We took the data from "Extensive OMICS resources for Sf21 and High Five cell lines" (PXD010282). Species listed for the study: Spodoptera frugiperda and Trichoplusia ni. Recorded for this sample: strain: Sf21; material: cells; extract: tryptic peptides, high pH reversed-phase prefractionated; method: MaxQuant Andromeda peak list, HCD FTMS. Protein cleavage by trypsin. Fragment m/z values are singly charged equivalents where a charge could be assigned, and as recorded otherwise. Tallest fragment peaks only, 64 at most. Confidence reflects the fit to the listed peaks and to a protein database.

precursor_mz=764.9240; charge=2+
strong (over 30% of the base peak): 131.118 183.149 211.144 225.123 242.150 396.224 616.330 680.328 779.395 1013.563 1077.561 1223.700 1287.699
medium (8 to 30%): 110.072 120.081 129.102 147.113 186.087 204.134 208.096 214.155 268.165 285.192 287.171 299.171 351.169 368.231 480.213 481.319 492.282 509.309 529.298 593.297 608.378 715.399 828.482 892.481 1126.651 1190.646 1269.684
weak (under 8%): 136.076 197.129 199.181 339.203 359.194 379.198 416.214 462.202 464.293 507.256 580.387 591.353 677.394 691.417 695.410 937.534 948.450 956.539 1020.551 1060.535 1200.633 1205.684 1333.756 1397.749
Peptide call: LQPLGQLVSLEM(ox)GK
Certainty: 0.99
Molecular formula: C67H117N17O21S | Calculated mass: 1527.8331 Da | Error: +0.2 ppm | Matched intensity: 79% | Bond coverage: 12 of 13 | Measured neutral mass: 1527.833 Da | Order taken from the database: L1-Q2
Interpreted peaks:
- y1+, 147.11
- y2+, 204.13
- y3+, 351.17
- y4+, 480.21
- y5+, 593.30
- y6+, 680.33
- y7+, 779.40
- y8+, 892.48
- y10+, 1077.56
- y11+, 1190.65
- y12+, 1287.70
- b2+, 242.15
- b3+, 339.20
- b5+, 509.31
- y1-H2O+, 129.10
- y3-CH4SO+, 287.17
- y4-CH4SO+, 416.21
- y4-H2O+, 462.20
- y5-CH4SO+, 529.30
- y6-CH4SO+, 616.33
- y7-CH4SO+, 715.40
- y8-CH4SO+, 828.48
- y9-CH4SO+, 956.54
- y10-CH4SO+, 1013.56
- y10-NH3+, 1060.54
- y11-CH4SO+, 1126.65
- y12-CH4SO+, 1223.70
- y12-H2O+, 1269.68
- y13-H2O+, 1397.75
- b2-NH3+, 225.12
- b5-NH3+, 492.28
- a2+, 214.16
- PL-CO internal, 183.15
- GQ internal, 186.09
- PL internal, 211.14
- PLG internal, 268.17
- LGQ internal, 299.17
- QPLG internal, 396.22
- PLGQLV internal, 608.38